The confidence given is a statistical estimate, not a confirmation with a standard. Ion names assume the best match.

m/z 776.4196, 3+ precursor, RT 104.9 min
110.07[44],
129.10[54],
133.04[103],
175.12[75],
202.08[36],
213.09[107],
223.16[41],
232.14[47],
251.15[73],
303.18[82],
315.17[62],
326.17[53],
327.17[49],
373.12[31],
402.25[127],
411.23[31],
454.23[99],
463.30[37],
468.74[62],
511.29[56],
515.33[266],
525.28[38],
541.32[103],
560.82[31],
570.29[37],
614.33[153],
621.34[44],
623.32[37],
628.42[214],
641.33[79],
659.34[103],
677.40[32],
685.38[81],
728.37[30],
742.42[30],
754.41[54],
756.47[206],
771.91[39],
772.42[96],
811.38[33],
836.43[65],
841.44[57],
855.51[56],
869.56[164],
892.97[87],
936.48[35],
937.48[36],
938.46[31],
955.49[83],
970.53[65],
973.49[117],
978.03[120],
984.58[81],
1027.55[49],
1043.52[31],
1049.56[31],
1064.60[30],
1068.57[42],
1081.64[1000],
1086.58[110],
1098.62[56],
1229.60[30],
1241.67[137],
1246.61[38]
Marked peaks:
* 175.12 = y1 +R
* 232.14 = y2 +G
* 303.18 = y3 +A
* 402.25 = y4 +V
* 515.33 = y5 +I
* 628.42 = y6 +I
* 756.47 = y7 +Q
* 869.56 = y8 +L
* 984.58 = y9 +D
* 1081.64 = y10 +P
* 541.32 = y10^2+
* 1241.67 = y11 +C[Carbamidomethyl]
* 621.34 = y11^2+
* 315.17 = b4
* 659.34 = b8
* 772.42 = b9 +L
* 973.49 = b11 +SN
* 1086.58 = b12 +L
* 1246.61 = b13 +C[Carbamidomethyl]
* 1064.60 = y10-NH3
* 570.29 = b7-H2O
* 641.33 = b8-H2O
* 754.41 = b9-H2O
* 841.44 = b10-H2O
* 955.49 = b11-H2O
* 1068.57 = b12-H2O
* 202.08 = internal-SN
* 213.09 = internal-PD
* 326.17 = internal-PDL
* 373.12 = internal-C[Carbamidomethyl]PD
* 454.23 = internal-PDLQ
* 133.04 = Imm-C(cam)
Sequence: IGGSTATALSNLC[Carbamidomethyl]PDLQIIVAGR, 99%
Molecular formula: C99H171N29O33S
Calculated mass: 2326.2315 Da
Protein match: Saccharopine dehydrogenase NADP binding domain-containing protein (KIW84_074118, A0A9D4VRV3)
Position in protein: 43-65
Protein's organism: Pisum sativum
Measured neutral mass: 2326.237 Da

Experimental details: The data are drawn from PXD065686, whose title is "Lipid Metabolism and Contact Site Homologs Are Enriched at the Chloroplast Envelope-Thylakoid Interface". The sample under study is from Lathyrus oleraceus. Recorded for this sample: material: chloroplast membrane fraction; extract: sucrose gradient membrane fraction, in-gel tryptic digest. The sample was digested using trypsin. Data acquired on Orbitrap Eclipse.